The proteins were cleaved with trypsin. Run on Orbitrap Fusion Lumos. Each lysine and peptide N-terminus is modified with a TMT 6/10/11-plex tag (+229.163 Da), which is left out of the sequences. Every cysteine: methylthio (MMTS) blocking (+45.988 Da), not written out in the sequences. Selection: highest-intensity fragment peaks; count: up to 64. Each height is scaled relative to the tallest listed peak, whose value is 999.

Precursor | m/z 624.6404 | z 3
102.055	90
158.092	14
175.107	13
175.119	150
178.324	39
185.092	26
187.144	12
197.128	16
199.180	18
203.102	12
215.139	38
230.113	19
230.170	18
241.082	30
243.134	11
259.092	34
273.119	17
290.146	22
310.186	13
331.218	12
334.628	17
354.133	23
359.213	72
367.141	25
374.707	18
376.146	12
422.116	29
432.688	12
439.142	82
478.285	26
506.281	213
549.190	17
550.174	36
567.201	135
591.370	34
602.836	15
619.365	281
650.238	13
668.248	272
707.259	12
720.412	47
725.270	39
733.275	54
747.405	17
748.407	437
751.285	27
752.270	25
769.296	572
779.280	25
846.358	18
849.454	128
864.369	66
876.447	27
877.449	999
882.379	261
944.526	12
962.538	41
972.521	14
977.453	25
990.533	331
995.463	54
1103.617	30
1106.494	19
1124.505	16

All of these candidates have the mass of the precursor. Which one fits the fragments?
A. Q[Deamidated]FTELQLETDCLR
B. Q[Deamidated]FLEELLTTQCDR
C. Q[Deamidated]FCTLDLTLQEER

Option B, Q[Deamidated]FLEELLTTQCDR. Looking at matched b and y ions, we get 4 for A, 17 for B and 3 for C.

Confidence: high, 99%
Matched peaks: 175.12 -> y1; 290.15 -> y2; 439.14 -> y3; 567.20 -> y4; 668.25 -> y5; 334.63 -> y5 2+; 769.30 -> y6; 882.38 -> y7; 995.46 -> y8; 1124.51 -> y9; 359.21 -> b1; 506.28 -> b2; 619.37 -> b3; 748.41 -> b4; 877.45 -> b5; 990.53 -> b6; 1103.62 -> b7; 158.09 -> y1-NH3; 273.12 -> y2-NH3; 422.12 -> y3-NH3; 549.19 -> y4-H2O; 550.17 -> y4-NH3; 650.24 -> y5-H2O; 751.29 -> y6-H2O; 752.27 -> y6-NH3; 376.15 -> y6-H2O 2+; 864.37 -> y7-H2O; 432.69 -> y7-H2O 2+; 977.45 -> y8-H2O; 1106.49 -> y9-H2O; 972.52 -> b6-H2O; 331.22 -> a1; 478.29 -> a2; 591.37 -> a3; 720.41 -> a4; 849.45 -> a5; 962.54 -> a6; 175.11 -> internal-TT-CO; 185.09 -> internal-TT-H2O; 187.14 -> internal-LT-CO; 197.13 -> internal-LT-H2O; 203.10 -> internal-TT; 215.14 -> internal-LT; 230.11 -> internal-TQ; 241.08 -> internal-EE-H2O; 243.13 -> internal-LE; 259.09 -> internal-EE; 102.06 -> imm(E); 230.17 -> intact tag